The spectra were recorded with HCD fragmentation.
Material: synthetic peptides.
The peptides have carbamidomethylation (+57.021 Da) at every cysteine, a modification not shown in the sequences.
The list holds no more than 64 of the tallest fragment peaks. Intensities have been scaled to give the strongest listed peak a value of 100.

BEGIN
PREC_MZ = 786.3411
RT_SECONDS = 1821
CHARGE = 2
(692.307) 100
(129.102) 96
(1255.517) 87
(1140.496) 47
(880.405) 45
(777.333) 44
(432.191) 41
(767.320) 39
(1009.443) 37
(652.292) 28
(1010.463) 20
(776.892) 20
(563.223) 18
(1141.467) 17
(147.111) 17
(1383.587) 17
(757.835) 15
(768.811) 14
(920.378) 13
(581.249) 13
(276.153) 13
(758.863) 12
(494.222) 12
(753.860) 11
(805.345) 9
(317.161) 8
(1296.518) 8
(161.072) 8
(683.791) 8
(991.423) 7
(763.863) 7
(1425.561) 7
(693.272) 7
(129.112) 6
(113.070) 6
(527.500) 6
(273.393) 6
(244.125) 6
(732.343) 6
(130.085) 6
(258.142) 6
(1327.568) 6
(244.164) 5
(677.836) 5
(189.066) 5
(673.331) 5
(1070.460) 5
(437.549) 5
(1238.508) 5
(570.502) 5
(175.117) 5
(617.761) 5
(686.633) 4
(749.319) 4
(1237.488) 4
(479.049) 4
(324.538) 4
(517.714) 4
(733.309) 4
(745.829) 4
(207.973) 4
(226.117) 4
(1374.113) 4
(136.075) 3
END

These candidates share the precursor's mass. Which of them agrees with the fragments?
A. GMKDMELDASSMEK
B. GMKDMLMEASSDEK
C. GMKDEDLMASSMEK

(A)

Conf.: very high, 99%
What each peak is: 692.307 y12(2+), 129.102 y1-18, 1255.517 y11, 1140.496 y10, 880.405 y8, 777.333 prec-18(2+), 432.191 b4, 767.320 y7, 1009.443 y9, 652.292 y6, 563.223 b5, 147.111 y1, 1383.587 y12, 757.835 y13(2+), 920.378 b8, 581.249 y5, 276.153 y2, 494.222 y4, 805.345 b7, 317.161 b3, 1296.518 b12, 161.072 a2, 683.791 y12-17(2+), 991.423 b9, 1425.561 b13, 244.125 internal KD, 130.085 y1-17, 258.142 y2-18, 189.066 b2, 1238.508 y11-17, 749.319 y7-18, 1237.488 y11-18